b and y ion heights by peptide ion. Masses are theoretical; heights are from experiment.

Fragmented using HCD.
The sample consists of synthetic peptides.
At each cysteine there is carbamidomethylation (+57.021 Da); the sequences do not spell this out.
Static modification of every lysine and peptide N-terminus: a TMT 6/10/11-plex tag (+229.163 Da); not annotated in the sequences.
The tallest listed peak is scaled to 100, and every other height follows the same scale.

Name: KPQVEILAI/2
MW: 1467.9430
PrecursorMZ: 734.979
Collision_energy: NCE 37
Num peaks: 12
132.102 2 y1
203.139 3 y2
456.308 8 b4++
520.829 100 b5++
577.371 54 b6++
587.428 10 b1
633.913 26 b7++
669.431 8 b8++
812.539 1 b3
911.608 1 b4
1040.651 5 b5
1153.734 2 b6

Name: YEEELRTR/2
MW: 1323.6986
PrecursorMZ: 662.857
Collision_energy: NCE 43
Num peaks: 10
175.119 83 y1
276.167 27 y2
393.234 29 b1
522.276 42 b2
525.277 32 b6++
545.352 21 y4
651.319 43 b3
780.361 100 b4
803.437 10 y6
893.445 32 b5

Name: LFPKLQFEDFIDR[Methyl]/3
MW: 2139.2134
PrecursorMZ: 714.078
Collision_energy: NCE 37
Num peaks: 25
189.135 100 y1
304.162 4 y2
343.254 56 b1
417.246 3 y3
472.820 19 b4++
490.323 40 b2
529.362 15 b5++
564.314 45 y4
593.392 26 b6++
666.926 6 b7++
679.341 10 y5
731.447 9 b8++
777.430 2 y10++
788.961 52 b9++
808.384 6 y6
825.956 34 y11++
862.495 12 b10++
899.490 23 y12++
919.037 2 b11++
955.452 11 y7
976.550 15 b12++
1083.510 6 y8
1196.595 5 y9
1650.905 1 y11
1797.974 1 y12

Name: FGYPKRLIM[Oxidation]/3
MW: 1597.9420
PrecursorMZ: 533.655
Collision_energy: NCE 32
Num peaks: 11
166.053 95 y1
279.137 32 y2
377.239 37 b1
434.260 84 b2
501.820 47 y6++
526.321 74 b5++
583.352 53 y7++
597.323 100 b3
611.863 79 y8++
1002.633 21 y6
1222.718 21 y8